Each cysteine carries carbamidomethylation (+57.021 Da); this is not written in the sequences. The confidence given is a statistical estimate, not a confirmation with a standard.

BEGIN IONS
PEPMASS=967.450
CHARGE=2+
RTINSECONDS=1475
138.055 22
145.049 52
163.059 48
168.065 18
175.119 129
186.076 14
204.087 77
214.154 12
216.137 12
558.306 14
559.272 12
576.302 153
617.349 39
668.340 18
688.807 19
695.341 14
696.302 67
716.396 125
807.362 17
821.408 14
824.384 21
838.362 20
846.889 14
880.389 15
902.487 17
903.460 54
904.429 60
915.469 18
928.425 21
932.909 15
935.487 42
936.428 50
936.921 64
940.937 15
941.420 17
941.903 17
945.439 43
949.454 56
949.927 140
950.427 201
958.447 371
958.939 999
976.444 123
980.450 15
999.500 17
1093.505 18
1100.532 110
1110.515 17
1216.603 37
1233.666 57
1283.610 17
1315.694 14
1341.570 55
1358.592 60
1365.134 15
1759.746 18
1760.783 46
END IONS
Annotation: y1 at 175.119; a2 at 214.154; y4-NH3 at 559.272; y4 at 576.302; y11++ at 688.807; b6 at 695.341; b7-NH3 at 807.362; b7 at 824.384; y14-NH3++ at 838.362; y14++ at 846.889; b15++ at 880.389; p-H2O++ at 958.447; p-NH3++ at 958.939; y9 at 1110.515; b12-NH3 at 1341.570; b12 at 1358.592
Potential peptides:
- QITTNHENTGFDMNRR (confidence 0.90)
PTMs: none
Molecular formula: C78H124N28O28S
Share of listed intensity explained: 51%
Bonds covered: 6 of 15
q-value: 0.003
Protein: GH18 domain-containing protein (100117036, A0A7M7G3R0)

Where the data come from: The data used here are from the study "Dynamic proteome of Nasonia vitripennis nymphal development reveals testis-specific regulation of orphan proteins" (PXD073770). Source species: Nasonia vitripennis. Protease: trypsin. MS instrument: Q Exactive HF.